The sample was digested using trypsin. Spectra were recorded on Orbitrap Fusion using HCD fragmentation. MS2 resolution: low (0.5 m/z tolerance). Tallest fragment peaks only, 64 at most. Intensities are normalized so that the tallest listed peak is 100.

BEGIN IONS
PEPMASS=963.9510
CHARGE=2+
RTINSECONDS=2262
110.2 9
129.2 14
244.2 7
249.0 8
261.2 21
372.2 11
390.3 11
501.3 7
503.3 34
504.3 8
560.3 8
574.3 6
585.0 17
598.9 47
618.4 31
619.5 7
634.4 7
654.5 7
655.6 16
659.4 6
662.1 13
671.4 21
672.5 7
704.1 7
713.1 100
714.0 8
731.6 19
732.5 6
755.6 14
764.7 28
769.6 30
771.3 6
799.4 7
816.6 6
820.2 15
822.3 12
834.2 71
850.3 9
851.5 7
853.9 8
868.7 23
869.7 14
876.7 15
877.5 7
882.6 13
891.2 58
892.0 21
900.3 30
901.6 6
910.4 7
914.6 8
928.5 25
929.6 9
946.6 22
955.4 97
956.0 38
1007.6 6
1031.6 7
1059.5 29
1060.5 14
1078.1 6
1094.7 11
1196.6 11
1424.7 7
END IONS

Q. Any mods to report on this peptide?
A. The answer is no.

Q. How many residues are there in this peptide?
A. Peptide length = 16 residues.

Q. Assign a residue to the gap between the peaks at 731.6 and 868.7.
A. The residue mass of histidine (H) is 137.1, which matches the gap of 137.1.

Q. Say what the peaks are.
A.
261.2,y2
390.3,y3
503.3,y4
618.4,y5
731.6,y6
868.7,y7
764.7,y12^2+
822.3,y13^2+
914.6,y15^2+
671.4,b6
799.4,b7
928.5,b8
1059.5,b9
1196.6,b10
598.9,b10^2+
655.6,b11^2+
1424.7,b12
713.1,b12^2+
769.6,b13^2+
834.2,b14^2+
891.2,b15^2+
129.2,y1-18
244.2,y2-17
755.6,y12-18^2+
654.5,b6-17
910.4,b8-18
1031.6,a9
372.2,a4 or y3-18
955.4,prec-18^2+
110.2,immonium H
504.3,y4 M+1
619.5,y5 M+1
672.5,b6 M+1
732.5,y6 M+1
869.7,y7 M+1
929.6,b8 M+1
1060.5,b9 M+1

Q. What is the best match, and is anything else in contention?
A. VANDRDQEMHIDLENK
Probability: 99%

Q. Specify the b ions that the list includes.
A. b6, b7, b8, b9, b10, b11, b12, b13, b14 and b15.

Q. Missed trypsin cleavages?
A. 1 in total, after R5.

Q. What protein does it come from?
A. Pre-mRNA-splicing factor CWC22 homolog (CWC22, Q9HCG8), residues 800 to 815.

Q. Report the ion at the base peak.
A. Peak at m/z 713.1, assigned b12^2+: the first 12 residues (VANDRDQEMHID), charge 2+.